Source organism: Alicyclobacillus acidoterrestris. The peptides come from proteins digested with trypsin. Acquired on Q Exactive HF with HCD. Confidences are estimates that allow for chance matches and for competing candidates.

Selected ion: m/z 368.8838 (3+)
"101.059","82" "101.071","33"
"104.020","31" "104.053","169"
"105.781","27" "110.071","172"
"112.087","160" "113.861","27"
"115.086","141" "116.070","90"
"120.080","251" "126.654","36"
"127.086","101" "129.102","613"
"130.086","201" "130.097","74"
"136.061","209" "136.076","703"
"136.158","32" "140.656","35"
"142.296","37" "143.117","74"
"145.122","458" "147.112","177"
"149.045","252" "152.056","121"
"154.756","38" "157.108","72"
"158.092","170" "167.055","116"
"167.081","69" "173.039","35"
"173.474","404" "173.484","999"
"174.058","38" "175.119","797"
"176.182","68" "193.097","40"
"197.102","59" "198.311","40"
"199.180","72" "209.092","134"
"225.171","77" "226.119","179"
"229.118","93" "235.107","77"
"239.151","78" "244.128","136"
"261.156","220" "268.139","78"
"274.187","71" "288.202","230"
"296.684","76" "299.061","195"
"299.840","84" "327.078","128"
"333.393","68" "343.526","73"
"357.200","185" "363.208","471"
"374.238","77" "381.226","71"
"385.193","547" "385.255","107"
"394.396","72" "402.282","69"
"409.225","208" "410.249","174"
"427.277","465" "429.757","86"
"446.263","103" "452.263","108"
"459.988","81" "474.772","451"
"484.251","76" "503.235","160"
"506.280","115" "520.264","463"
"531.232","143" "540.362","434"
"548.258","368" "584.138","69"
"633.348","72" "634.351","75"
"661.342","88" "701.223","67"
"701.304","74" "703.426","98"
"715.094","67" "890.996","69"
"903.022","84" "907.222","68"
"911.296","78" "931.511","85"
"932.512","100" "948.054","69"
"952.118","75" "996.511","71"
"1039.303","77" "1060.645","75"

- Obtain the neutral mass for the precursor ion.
  1103.630 Da, from (m/z − 1.00728) × 3.

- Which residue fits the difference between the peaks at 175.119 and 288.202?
  Between the peaks lies a gap of 113.083, matching leucine or isoleucine (L/I), for which the residue mass is 113.084.

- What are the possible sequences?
  1. RGGGGYIRIR: 99%

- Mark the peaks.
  {"175.119": "y1", "136.076": "Y immonium", "385.193": "b5", "363.208": "precursor-NH3³⁺", "427.277": "y3-NH3", "520.264": "a6", "474.772": "y9²⁺", "540.362": "y4-NH3", "548.258": "b6", "288.202": "y2", "409.225": "b8²⁺", "357.200": "a5", "158.092": "y1-NH3", "112.087": "R-NH3 immonium", "531.232": "b6-NH3", "446.263": "y8²⁺", "932.512": "y9-NH3 13C", "703.426": "y5-NH3", "661.342": "b7", "931.511": "y9-NH3", "157.108": "y1-H2O", "633.348": "a7", "197.102": "b2-NH3"}

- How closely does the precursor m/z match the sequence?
  From the calculated m/z, 368.8843, an error of -1.5 ppm follows.